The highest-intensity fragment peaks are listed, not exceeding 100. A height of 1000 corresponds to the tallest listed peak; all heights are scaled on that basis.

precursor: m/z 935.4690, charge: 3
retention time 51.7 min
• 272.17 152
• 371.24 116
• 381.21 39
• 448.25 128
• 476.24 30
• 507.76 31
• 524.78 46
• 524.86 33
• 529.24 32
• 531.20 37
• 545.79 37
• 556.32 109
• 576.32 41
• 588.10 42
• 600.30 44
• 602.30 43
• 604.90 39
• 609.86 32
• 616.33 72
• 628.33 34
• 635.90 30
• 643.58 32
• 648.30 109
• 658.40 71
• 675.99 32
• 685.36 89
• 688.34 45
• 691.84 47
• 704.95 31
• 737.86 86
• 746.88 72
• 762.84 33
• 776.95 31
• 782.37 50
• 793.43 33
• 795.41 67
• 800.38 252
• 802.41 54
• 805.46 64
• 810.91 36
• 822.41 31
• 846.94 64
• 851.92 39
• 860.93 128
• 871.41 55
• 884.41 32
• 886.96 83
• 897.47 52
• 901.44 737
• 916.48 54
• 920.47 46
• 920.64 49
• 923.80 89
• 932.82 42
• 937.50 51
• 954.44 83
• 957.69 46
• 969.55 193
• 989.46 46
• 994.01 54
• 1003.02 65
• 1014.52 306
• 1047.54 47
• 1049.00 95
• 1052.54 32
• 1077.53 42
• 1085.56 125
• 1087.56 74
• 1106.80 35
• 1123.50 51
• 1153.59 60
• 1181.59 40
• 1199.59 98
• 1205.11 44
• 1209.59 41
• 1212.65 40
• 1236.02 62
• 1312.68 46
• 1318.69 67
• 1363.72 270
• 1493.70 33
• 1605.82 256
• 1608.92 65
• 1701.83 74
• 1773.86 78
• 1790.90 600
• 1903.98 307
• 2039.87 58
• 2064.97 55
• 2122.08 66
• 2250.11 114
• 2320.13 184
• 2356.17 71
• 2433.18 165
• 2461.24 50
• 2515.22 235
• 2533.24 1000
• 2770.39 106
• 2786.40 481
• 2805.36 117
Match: KFATPIFDGASLDEINALTDEANVPR [almost certain, 99%]
PTMs: none
Chemical formula: C124H194N32O42
Calculated monoisotopic mass: 2803.4028 Da
Precursor mass error: -6.3 ppm
Share of listed intensity explained: 57%
Backbone bonds with an ion: 16 of 25
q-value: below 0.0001
Protein match: DNA-directed RNA polymerase subunit beta (rpoB, A5FIJ3)
Position in protein: 1110-1135
Protein's organism: Flavobacterium johnsoniae
Precursor neutral mass: 2803.385 Da
Stretches of unproven order: K1-T4, P5-I6, G9-A10, S11-E14, P25-R26
Ion assignments: 272.17 [y2], 371.24 [y3], 556.32 [y5], 685.36 [y6], 800.38 [y7], 901.44 [y8], 1014.52 [y9], 507.76 [y9^2], 1085.56 [y10], 1199.59 [y11], 600.30 [y11^2], 1312.68 [y12], 448.25 [b4], 658.40 [b6], 805.46 [b7], 920.47 [b8], 524.78 [b10^2], 746.88 [b14^2], 1605.82 [b15], 1790.90 [b17], 1903.98 [b18], 1003.02 [b19^2], 2320.13 [b22], 2533.24 [b24], 782.37 [y7-H2O], 884.41 [y8-NH3], 1181.59 [y11-H2O], 616.33 [b12-NH3^2], 737.86 [b14-H2O^2], 1701.83 [b16-H2O], 851.92 [b16-NH3^2], 1773.86 [b17-NH3], 886.96 [b17-H2O^2], 994.01 [b19-H2O^2], 2515.22 [b24-H2O]

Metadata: Sample organism: Flavobacterium johnsoniae. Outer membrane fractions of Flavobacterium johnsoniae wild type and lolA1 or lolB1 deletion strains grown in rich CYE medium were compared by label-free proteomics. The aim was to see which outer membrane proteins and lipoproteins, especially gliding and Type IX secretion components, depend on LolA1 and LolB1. Digest: trypsin. Tandem mass spectra were obtained on timsTOF Pro.